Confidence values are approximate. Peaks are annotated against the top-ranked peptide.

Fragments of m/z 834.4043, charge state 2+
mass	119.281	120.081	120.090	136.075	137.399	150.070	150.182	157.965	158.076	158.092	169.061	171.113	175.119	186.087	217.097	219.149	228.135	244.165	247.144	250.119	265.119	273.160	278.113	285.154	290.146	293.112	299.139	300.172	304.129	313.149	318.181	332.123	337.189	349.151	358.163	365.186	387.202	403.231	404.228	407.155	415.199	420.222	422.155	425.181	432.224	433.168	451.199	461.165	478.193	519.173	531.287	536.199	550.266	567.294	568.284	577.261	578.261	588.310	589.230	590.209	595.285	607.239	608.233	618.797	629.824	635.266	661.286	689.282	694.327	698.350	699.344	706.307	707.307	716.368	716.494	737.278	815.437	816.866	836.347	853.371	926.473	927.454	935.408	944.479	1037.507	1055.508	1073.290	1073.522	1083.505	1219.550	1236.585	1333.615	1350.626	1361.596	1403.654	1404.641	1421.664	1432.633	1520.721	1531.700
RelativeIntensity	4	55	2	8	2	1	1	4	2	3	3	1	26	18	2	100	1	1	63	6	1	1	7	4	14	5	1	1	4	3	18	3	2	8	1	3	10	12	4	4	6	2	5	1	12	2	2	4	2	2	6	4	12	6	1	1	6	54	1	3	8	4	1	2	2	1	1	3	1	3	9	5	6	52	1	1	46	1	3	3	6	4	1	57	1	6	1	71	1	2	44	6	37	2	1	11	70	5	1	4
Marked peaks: 175.119 y1, 290.146 y2, 403.231 y3, 531.287 y4, 588.310 y5, 716.368 y6, 815.437 y7, 944.479 y8, 1073.522 y9, 1236.585 y10, 618.797 y10(2+), 1350.626 y11, 1421.664 y12, 1520.721 y13, 247.144 b2, 318.181 b3, 432.224 b4, 595.285 b5, 853.371 b7, 158.092 y1-NH3, 698.350 y6-H2O, 699.344 y6-NH3, 926.473 y8-H2O, 927.454 y8-NH3, 1055.508 y9-H2O, 1219.550 y10-NH3, 1403.654 y12-H2O, 1404.641 y12-NH3, 300.172 b3-H2O, 415.199 b4-NH3, 578.261 b5-NH3, 707.307 b6-NH3, 836.347 b7-NH3, 935.408 b8-NH3, 219.149 a2, 404.228 a4, 567.294 a5, 171.113 internal VA, 186.087 internal AN, 228.135 internal VQ, 250.119 internal NY-CO, 265.119 internal YE-CO, 278.113 internal NY, 285.154 internal VAN, 293.112 internal YE, 349.151 internal ANY, 358.163 internal EEV, 407.155 internal NYE, 422.155 internal YEE, 478.193 internal ANYE, 536.199 internal NYEE, 120.081 imm(F), 136.075 imm(Y)
Putative IDs:
1. FVANYEEVQGQIDR, 0.99
Modified residues: none
Molecular formula: C73H110N20O25
Calculated mass: 1666.7951 Da
Precursor mass error: -0.6 ppm
Explained intensity: 88%
Bonds covered: 13 of 13
Protein match: Toxic anion resistance family protein (Pden_2951, A1B691)
Protein's organism: Paracoccus denitrificans
Stretches of unproven order: none

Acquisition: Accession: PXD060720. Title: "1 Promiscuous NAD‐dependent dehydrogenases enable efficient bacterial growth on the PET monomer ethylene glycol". In terms of species, the sample is from Paracoccus denitrificans SD1. Sample conditions: material: cells. Digested with trypsin. Instrument and fragmentation method: Orbitrap Exploris 480, HCD.